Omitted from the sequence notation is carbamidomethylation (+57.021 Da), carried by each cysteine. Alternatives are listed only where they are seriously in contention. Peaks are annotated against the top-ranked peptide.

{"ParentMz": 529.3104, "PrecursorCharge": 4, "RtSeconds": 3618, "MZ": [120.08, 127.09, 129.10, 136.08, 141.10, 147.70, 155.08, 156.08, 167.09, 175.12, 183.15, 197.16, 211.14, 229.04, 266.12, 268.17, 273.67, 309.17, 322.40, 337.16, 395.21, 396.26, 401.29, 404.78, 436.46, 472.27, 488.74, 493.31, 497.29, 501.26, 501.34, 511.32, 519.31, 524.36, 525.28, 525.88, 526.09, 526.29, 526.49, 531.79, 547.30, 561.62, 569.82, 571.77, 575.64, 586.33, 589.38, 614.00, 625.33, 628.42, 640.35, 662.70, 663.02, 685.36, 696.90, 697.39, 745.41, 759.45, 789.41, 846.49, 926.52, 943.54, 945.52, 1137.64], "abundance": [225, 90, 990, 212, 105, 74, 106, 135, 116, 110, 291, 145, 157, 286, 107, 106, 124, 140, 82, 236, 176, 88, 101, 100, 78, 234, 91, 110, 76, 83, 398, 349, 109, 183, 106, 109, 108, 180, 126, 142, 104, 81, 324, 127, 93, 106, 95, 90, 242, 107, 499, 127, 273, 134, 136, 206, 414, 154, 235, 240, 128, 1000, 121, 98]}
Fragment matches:
175.12,y1
266.12,int. AGH
268.17,int. GPL
337.16,int. AAGH
396.26,b4
401.29,y3
472.27,y8^2+
497.29,y14^3+
524.36,b5
531.79,y9-18^2+
628.42,y5
640.35,y12^2+
696.90,y13^2+
745.41,y14^2+
759.45,y6
846.49,y7
926.52,y8-17
943.54,y8
1137.64,y10
Possible identities: {"KGPLKTPIAAGHPSMNLLLR": "near certain"}
Formula: C95H164N28O24S
Theoretical neutral mass: 2113.2194 Da
Mass error: -3.3 ppm
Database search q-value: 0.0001
From protein: Isocitrate dehydrogenase [NAD] subunit alpha, mitochondrial (IDH3A, P50213)
Protein positions: 96-115
Protein's organism: Homo sapiens

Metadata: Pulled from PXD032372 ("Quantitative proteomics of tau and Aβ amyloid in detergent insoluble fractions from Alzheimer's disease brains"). The sample under study is from Homo sapiens. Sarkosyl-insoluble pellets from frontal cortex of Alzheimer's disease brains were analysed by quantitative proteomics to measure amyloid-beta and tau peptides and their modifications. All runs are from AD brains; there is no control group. Recorded for this sample: material: frontal cortex; clinical group: Alzheimer's disease. Proteolysis: Lys-N. The fragmentation method was HCD, and the measurements were made on Orbitrap Eclipse.